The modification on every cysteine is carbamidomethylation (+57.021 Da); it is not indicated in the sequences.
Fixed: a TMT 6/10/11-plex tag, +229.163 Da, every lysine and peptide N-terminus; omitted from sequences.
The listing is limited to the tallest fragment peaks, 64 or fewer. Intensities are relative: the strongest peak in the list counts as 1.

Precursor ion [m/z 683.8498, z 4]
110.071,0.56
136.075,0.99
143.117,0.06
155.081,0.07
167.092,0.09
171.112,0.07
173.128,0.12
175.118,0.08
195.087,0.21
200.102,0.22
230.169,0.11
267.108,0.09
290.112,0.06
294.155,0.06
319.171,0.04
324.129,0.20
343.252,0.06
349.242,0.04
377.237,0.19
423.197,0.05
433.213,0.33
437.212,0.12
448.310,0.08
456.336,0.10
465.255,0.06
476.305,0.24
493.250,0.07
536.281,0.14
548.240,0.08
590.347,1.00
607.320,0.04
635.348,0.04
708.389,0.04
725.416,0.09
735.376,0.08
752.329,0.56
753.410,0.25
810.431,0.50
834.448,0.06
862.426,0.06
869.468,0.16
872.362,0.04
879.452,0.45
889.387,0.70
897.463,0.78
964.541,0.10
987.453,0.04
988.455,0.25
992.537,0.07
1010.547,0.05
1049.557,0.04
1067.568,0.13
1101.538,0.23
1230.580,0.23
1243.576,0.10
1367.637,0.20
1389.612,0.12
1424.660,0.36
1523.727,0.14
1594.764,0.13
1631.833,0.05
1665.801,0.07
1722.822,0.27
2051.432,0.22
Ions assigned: b3+ = 590.347 | Imm-Y = 136.075 | b6+ = 897.463 | y8+ = 889.387 | Imm-H = 110.071 | y7+ = 752.329 | b5+ = 810.431 | b6-H2O+ = 879.452 | y13+ = 1424.660 | y4+ = 433.213 | y17+ = 1722.822 | y9+ = 988.455 | b4+ = 753.410 | b2+ = 476.305 | y10+ = 1101.538 | y11+ = 1230.580 | int(GAA) = 200.102 | int(GH) = 195.087 | int(GHE) = 324.129 | y12+ = 1367.637 | b1+ = 377.237 | a6+ = 869.468 | y14+ = 1523.727 | b8+ = 1067.568 | y15+ = 1594.764 | int(GHEL) = 437.212 | intact tag = 230.169 | int(GH-CO) = 167.092 | int(HE) = 267.108 | a4+ = 725.416 | y1+ = 175.118 | y5+ = 548.240 | a2+ = 448.310 | y16+ = 1665.801 | int(IG) = 171.112 | b7-H2O+ = 992.537 | int(IG-CO) = 143.117 | int(VGH) = 294.155 | b14+ = 1631.833 | int(VGHE) = 423.197 | b7+ = 1010.547 | a1+ = 349.242 | y8-NH3+ = 872.362 | y3+ = 319.171 | b8-H2O+ = 1049.557
Peptide candidates: {"FVNYGSIGAAVGHELVHGFDNSGR": "high"}
Modified residues: only the fixed ones | Chemical formula: C119[13C]4H183N34[15N]O36 | Monoisotopic mass: 2731.3670 Da | Mass error: +1.1 ppm | Bonds covered: 21 of 23 | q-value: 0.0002 | Organism: Nematostella vectensis | Observed mass: 2731.370 Da | Stretches of unproven order: G18-F19, S22-G23

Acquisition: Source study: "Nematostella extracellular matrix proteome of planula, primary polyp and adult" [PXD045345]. Source species: Nematostella vectensis. The peptides come from proteins digested with trypsin. Instrument used: Q Exactive.